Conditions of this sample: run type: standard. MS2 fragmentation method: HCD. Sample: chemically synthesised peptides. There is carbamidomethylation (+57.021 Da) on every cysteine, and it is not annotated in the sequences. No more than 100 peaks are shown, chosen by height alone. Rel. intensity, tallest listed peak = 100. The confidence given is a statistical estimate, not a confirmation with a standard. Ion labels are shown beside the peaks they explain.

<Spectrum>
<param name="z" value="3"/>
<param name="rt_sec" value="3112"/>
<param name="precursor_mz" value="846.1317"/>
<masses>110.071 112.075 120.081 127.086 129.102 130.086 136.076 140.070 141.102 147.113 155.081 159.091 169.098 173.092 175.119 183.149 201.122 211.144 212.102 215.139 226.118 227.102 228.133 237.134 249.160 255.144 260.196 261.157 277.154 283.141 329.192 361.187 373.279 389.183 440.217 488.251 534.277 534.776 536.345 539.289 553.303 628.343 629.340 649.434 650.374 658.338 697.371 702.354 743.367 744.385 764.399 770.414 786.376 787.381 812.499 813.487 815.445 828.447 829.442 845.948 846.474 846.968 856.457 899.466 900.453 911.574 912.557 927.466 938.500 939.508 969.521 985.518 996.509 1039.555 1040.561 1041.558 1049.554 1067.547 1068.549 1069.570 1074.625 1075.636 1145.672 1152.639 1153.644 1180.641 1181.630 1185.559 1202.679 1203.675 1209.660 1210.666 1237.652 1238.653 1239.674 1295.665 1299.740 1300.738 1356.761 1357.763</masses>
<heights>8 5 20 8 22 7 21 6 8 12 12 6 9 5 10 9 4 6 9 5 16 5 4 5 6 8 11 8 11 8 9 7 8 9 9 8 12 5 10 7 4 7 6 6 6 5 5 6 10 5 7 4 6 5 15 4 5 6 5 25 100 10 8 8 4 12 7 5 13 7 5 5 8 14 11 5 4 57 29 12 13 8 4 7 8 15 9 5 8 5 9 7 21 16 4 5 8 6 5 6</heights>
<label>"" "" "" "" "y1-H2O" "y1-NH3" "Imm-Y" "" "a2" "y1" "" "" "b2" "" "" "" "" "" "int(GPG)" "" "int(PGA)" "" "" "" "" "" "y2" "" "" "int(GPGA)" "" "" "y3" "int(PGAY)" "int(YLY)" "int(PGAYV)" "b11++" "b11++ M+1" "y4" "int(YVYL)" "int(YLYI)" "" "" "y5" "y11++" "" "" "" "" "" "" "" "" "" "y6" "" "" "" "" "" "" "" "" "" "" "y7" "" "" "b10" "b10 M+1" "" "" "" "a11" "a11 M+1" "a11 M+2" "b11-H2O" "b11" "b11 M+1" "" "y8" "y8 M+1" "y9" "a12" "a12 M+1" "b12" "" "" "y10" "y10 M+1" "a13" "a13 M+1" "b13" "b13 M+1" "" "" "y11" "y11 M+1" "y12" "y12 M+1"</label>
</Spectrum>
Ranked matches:
- APLGARVSGEEIGPGAYVYLYIIK [confident]
PTMs: none; Elemental formula: C119H186N28O33; Share of listed intensity explained: 53%; Precursor neutral mass: 2535.373 Da